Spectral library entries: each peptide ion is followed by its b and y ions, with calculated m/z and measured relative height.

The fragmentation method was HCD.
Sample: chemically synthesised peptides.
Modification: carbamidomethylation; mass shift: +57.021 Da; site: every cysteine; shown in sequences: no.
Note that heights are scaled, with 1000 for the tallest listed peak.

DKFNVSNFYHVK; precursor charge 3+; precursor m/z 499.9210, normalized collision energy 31
147.113 = 500 "y1"
244.129 = 304 "b2"
246.181 = 262 "y2"
273.655 = 64 "y4 2+"
346.174 = 176 "b6 2+"
347.190 = 294 "y5 2+"
383.240 = 547 "y3"
391.198 = 179 "b3"
403.196 = 50 "b7 2+"
404.211 = 55 "y6 2+"
447.727 = 183 "y7 2+"
497.261 = 75 "y8 2+"
505.241 = 1000 "b4"
546.303 = 862 "y4"
554.283 = 108 "y9 2+"
604.309 = 756 "b5"
627.817 = 142 "y10 2+"
693.372 = 883 "y5"
805.384 = 165 "b7"
807.415 = 928 "y6"
894.447 = 619 "y7"
993.515 = 111 "y8"

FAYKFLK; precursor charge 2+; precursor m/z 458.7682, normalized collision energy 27
147.113 = 261 "y1"
219.113 = 477 "b2"
260.197 = 61 "y2"
268.184 = 3 "y4 2+"
329.173 = 3 "b5 2+"
349.715 = 150 "y5 2+"
382.176 = 42 "b3"
385.234 = 270 "y6 2+"
407.265 = 206 "y3"
510.271 = 89 "b4"
535.360 = 184 "y4"
657.340 = 90 "b5"
698.424 = 1000 "y5"
769.461 = 543 "y6"

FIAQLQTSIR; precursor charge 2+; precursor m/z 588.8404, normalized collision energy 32
175.119 = 123 "y1"
261.160 = 332 "b2"
288.203 = 37 "y2"
332.197 = 58 "b3"
375.235 = 49 "y3"
423.246 = 11 "y7 2+"
458.764 = 11 "y8 2+"
460.255 = 43 "b4"
476.283 = 142 "y4"
604.341 = 257 "y5"
717.425 = 376 "y6"
845.484 = 247 "y7"
916.521 = 1000 "y8"

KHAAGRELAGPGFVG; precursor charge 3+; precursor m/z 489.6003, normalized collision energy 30
175.108 = 177 "y2"
266.161 = 34 "b2"
322.176 = 3 "y3"
337.198 = 11 "b3"
408.235 = 4 "b4"
432.246 = 13 "b8 2+"
465.257 = 2 "b5"
467.764 = 21 "b9 2+"
496.275 = 92 "b10 2+"
533.272 = 3 "y6"
544.802 = 13 "b11 2+"
565.801 = 4 "y12 2+"
573.312 = 738 "b12 2+"
646.847 = 1000 "b13 2+"
669.849 = 3 "y14 2+"
696.381 = 13 "b14 2+"
750.401 = 1 "b7"
863.485 = 5 "b8"
934.522 = 7 "b9"
991.543 = 8 "b10"
1145.617 = 14 "b12"

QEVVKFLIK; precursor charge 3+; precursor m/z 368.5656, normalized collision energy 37
147.113 = 1000 "y1"
258.108 = 78 "b2"
260.197 = 579 "y2"
373.281 = 195 "y3"
488.315 = 38 "y8 2+"
520.349 = 312 "y4"
648.444 = 164 "y5"
747.513 = 38 "y6"

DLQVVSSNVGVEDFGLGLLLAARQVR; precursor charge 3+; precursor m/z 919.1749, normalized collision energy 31
175.119 = 328 "y1"
229.118 = 230 "b2"
357.177 = 626 "b3"
456.245 = 336 "b4"
555.314 = 83 "b5"
707.438 = 533 "y13 2+"
729.378 = 125 "b7"
764.952 = 96 "y14 2+"
829.473 = 72 "y15 2+"
907.518 = 464 "y17 2+"
957.052 = 80 "y18 2+"
1014.073 = 168 "y19 2+"
1057.589 = 288 "y20 2+"
1098.579 = 68 "b11"
1101.105 = 1000 "y21 2+"
1150.640 = 691 "y22 2+"
1200.174 = 319 "y23 2+"

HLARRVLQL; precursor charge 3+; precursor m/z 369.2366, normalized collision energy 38
132.102 = 1000 "y1"
251.150 = 581 "b2"
260.160 = 95 "y2"
317.698 = 519 "b5 2+"
423.775 = 284 "b7 2+"
428.280 = 986 "y7 2+"
484.822 = 262 "y8 2+"

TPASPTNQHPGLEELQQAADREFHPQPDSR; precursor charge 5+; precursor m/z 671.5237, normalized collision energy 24
175.119 = 79 "y1"
199.108 = 679 "b2"
262.151 = 963 "y2"
270.145 = 467 "b3"
350.175 = 1000 "y6 2+"
357.177 = 592 "b4"
423.543 = 210 "y10 3+"
454.230 = 82 "b5"
467.723 = 302 "b9 2+"
474.231 = 425 "y4"
492.238 = 292 "y8 2+"
601.302 = 169 "b12 2+"
632.310 = 285 "y16 3+"
699.342 = 266 "y6"
791.047 = 220 "b22 3+"
797.379 = 164 "b8"
807.391 = 948 "y21 3+"
827.390 = 121 "y14 2+"
836.401 = 299 "y7"
885.756 = 157 "b24 3+"
934.438 = 214 "b9"
967.461 = 132 "y25 3+"